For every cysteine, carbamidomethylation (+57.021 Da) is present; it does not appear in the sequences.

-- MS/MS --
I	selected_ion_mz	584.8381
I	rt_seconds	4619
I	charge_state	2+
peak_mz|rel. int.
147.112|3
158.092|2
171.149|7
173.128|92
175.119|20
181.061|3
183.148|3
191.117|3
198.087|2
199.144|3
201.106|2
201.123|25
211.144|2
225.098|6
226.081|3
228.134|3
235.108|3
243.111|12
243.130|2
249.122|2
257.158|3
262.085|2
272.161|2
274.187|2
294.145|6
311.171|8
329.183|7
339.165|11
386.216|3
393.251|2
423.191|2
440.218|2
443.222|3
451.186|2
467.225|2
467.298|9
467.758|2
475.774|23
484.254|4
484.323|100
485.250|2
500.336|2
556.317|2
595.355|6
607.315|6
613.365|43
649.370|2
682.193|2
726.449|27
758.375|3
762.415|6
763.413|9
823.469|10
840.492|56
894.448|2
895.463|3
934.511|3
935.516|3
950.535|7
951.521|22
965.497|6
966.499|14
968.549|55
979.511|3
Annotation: 175.119 [y1]; 274.187 [y2]; 484.323 [y4]; 613.365 [y5]; 726.449 [y6]; 840.492 [y7]; 968.549 [y8]; 201.123 [b2]; 329.183 [b3]; 443.222 [b4]; 158.092 [y1-NH3]; 257.158 [y2-NH3]; 467.298 [y4-NH3]; 595.355 [y5-H2O]; 823.469 [y7-NH3]; 950.535 [y8-H2O]; 951.521 [y8-NH3]; 475.774 [y8-H2O++]; 311.171 [b3-H2O]; 173.128 [a2]; 183.148 [int(PI-CO)]; 211.144 [int(PI)]; 228.134 [int(VQ)]; 243.111 [int(QN)]
Best hit: TVQNLEPIVR
Probability correct: 99%
Modified residues: none | Formula: C51H89N15O16 | Theoretical neutral mass: 1167.6612 Da | Precursor mass error: +0.4 ppm | Backbone bonds with an ion: 7 of 9 | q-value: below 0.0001 | Source protein: Porin (B9G79_15525, A0A1Z3NBM3) | Organism: Bdellovibrio bacteriovorus | Stretches of unproven order: T1-V2, P7-I8

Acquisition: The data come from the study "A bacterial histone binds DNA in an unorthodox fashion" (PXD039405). The peptides come from proteins digested with trypsin. Fragmentation was carried out by HCD.